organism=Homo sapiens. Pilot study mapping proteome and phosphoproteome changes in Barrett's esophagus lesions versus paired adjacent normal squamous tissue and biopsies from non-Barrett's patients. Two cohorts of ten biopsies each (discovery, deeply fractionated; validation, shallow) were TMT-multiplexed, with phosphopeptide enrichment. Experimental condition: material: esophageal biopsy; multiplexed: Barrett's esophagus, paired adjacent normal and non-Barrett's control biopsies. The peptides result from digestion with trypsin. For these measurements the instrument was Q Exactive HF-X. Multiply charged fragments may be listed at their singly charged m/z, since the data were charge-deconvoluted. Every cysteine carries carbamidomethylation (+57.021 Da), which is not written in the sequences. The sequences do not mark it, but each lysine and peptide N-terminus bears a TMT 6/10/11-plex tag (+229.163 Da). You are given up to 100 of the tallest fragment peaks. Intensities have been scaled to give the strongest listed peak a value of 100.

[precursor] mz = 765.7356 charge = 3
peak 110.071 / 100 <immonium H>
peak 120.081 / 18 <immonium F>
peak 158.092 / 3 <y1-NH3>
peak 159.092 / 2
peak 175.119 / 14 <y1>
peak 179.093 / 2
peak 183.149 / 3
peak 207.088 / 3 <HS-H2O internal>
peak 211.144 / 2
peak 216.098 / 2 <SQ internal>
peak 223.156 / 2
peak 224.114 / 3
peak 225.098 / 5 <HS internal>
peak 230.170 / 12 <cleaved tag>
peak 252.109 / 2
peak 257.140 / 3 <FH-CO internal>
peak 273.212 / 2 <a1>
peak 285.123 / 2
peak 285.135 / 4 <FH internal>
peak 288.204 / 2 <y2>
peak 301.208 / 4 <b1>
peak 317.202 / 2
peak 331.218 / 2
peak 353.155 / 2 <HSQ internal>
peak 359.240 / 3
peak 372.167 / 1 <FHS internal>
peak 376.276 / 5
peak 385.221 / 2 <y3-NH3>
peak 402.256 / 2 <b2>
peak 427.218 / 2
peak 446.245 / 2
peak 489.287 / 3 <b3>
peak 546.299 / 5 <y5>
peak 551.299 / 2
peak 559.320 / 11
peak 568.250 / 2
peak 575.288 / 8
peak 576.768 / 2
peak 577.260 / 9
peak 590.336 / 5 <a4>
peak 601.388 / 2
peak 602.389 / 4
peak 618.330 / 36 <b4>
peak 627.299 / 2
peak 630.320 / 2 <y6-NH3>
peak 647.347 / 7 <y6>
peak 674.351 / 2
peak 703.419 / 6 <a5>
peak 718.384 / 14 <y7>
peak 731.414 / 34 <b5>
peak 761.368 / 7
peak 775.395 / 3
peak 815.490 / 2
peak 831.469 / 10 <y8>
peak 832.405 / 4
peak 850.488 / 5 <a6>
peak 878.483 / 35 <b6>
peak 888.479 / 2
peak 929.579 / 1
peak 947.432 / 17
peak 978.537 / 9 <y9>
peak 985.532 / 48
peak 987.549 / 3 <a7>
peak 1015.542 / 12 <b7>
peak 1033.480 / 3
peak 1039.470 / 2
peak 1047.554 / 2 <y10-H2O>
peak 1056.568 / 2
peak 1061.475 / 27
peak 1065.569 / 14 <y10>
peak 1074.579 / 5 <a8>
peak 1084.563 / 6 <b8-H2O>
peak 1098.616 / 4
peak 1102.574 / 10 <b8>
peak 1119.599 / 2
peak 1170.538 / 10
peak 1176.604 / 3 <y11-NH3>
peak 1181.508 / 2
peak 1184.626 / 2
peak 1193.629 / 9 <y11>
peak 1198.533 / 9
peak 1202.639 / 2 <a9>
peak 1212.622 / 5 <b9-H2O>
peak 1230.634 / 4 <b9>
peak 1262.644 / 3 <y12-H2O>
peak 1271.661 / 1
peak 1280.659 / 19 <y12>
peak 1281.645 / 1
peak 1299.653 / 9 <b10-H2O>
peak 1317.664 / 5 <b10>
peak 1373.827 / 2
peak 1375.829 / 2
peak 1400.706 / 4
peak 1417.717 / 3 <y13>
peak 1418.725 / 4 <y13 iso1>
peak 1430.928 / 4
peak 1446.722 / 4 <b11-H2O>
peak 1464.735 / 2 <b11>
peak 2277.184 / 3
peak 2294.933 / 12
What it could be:
- ATSEIFHSQSFLATGSNLR | 99%
Molecular formula: C98[13C]4H160N27[15N]O32
Intensity explained: 65%
Bonds covered: 16 of 18
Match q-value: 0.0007
Protein: Septin-10 (SEPTIN10, Q9P0V9)
Protein positions: 425-443
Protein's organism: Homo sapiens
Residues whose order the peaks leave open: G15-N17